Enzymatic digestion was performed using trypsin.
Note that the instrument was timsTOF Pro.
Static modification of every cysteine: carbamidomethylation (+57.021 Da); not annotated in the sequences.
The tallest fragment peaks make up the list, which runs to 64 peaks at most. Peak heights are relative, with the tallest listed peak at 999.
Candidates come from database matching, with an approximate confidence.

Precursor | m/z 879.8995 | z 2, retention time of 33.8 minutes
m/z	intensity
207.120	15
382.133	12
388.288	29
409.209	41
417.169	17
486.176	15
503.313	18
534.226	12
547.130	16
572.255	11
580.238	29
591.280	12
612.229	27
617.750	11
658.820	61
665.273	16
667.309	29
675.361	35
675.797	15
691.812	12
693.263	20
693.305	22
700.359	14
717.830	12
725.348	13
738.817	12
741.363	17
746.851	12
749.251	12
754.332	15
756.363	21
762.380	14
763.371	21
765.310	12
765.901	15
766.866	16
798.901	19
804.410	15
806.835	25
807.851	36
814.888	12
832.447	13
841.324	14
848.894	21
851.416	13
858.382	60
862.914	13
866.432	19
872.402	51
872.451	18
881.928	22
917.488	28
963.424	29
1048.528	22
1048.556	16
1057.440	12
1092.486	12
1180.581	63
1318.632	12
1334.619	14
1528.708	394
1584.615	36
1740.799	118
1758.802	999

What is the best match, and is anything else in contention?
TEPDHMMLEGDDKLK - 99%

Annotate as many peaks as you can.
388.288 y3, 503.313 y4, 675.361 y6, 804.410 y7, 917.488 y8, 1048.528 y9, 658.820 y11 2+, 1528.708 y13, 580.238 b5, 806.835 b14 2+, 693.263 b6-H2O, 1758.802 prec

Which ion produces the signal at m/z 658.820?
The ion at m/z 658.820 is y11 2+, corresponding to the last 11 residues (HMMLEGDDKLK), charge 2+.

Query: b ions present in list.
b5 and b14.

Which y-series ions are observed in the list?
y3, y4, y6, y7, y8, y9, y11 and y13.